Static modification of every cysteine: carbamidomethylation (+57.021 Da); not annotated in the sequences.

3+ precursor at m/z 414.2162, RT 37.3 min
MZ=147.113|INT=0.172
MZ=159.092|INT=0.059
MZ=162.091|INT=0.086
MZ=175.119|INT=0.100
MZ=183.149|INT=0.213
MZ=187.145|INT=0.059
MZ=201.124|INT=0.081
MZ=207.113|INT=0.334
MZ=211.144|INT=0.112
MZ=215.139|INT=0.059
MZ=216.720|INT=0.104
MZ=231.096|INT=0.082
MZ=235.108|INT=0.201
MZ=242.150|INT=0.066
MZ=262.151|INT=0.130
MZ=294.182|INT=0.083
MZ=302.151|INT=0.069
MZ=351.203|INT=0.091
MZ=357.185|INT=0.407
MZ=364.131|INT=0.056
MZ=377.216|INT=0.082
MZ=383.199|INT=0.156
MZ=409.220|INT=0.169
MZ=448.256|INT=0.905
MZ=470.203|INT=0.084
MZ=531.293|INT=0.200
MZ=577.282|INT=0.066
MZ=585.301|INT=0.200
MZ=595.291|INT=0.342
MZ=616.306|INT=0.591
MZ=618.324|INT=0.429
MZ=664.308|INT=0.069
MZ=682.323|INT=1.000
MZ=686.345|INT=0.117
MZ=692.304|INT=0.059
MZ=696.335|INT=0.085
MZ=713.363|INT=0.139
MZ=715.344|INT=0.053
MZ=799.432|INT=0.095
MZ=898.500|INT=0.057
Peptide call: CEVVHDGILAK [about even, 60%]
Neutral mass: 1239.627 Da
Assignments: 147.113 y1, 201.124 y2-NH3, 377.216 y7(2+), 470.203 b4-H2O
Likely interfering peptide: FSM[Oxidation]PGFK [z=2] - 235.108 b2, 294.182 y2, 351.203 y3, 448.256 y4, 595.291 y5, 682.323 y6

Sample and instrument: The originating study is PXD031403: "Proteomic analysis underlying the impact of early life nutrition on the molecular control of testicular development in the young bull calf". Derived from Bos taurus. Digestion was done with trypsin. Instrument and fragmentation method: Q Exactive, HCD.